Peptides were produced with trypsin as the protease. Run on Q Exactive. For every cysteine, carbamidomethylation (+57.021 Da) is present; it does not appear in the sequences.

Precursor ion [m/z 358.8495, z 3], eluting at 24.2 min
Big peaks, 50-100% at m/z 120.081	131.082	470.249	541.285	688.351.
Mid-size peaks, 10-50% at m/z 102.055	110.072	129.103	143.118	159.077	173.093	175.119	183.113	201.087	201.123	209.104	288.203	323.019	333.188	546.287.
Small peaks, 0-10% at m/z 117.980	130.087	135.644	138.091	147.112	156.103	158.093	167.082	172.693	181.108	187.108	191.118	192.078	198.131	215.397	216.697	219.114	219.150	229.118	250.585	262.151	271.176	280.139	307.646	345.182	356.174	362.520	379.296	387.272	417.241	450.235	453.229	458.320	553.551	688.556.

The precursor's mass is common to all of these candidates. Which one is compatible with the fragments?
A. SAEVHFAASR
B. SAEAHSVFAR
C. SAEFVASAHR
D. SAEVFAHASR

Final answer: D, SAEVFAHASR. Matches (b and y ions) = 5 for A, 2 for B, 4 for C and 7 for D.

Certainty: high, 99%
Annotated peaks: immonium E 102.055, immonium H 110.072, immonium F 120.081, a2+ 131.082, y1-NH3+ 158.093, b2+ 159.077, int. AE-CO 173.093, y1+ 175.119, int. AH-CO 181.108, int. FA-CO 191.118, int. AE 201.087, int. EV-CO 201.123, int. AH 209.104, int. FA 219.114, int. EV 229.118, y2+ 262.151, int. AHA 280.139, y3+ 333.188, int. FAH 356.174, y4+ 470.249, y5+ 541.285, y6+ 688.351